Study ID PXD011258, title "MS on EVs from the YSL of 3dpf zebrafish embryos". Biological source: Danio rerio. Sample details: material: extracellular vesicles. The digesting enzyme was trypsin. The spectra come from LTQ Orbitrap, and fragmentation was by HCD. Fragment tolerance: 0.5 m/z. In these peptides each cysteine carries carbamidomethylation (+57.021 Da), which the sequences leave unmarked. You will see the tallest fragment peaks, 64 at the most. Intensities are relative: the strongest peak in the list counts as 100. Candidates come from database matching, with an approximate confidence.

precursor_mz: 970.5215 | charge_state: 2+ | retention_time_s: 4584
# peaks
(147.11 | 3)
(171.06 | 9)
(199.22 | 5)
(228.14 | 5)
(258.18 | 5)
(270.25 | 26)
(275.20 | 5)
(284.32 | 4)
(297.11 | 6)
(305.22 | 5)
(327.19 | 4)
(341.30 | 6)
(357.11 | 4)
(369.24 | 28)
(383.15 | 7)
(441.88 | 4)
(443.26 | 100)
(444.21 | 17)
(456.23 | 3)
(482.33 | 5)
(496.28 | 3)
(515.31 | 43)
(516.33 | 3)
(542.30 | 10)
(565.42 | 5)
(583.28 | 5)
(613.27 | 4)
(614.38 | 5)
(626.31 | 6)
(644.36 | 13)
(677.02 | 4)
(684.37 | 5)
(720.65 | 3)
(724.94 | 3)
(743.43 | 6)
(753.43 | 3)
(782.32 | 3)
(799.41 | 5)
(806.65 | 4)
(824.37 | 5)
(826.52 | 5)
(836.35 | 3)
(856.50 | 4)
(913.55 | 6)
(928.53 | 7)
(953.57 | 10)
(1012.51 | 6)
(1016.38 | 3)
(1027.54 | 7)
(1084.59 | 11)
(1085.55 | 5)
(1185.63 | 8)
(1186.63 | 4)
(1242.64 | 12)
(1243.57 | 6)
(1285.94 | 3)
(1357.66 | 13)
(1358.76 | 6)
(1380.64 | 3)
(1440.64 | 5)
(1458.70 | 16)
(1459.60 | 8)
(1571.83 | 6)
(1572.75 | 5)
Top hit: AVVVLTDGTGVEDAAVPAQK
P(correct): 0.99
Theoretical neutral mass: 1939.0262 Da
Intensity explained: 68%
Cleavages seen: 17 of 19
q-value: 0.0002
Taxon: Danio rerio
Matched peaks:
m/z 147.11: y1
m/z 171.06: b2
m/z 258.18: y2-NH3
m/z 270.25: b3
m/z 275.20: y2
m/z 341.30: a4
m/z 369.24: b4
m/z 443.26: y4
m/z 444.21: y4+i
m/z 482.33: b5
m/z 542.30: y5
m/z 565.42: b6-H2O
m/z 583.28: b6
m/z 613.27: y6
m/z 684.37: y7
m/z 782.32: y8-NH3
m/z 799.41: y8
m/z 856.50: b9
m/z 913.55: b10
m/z 928.53: y9
m/z 1012.51: b11
m/z 1027.54: y10
m/z 1084.59: y11
m/z 1085.55: y11+i
m/z 1185.63: y12
m/z 1186.63: y12+i
m/z 1242.64: y13
m/z 1243.57: y13+i
m/z 1357.66: y14
m/z 1358.76: y14+i
m/z 1380.64: b15-H2O
m/z 1440.64: y15-H2O
m/z 1458.70: y15
m/z 1459.60: y15+i
m/z 1571.83: y16
m/z 1572.75: y16+i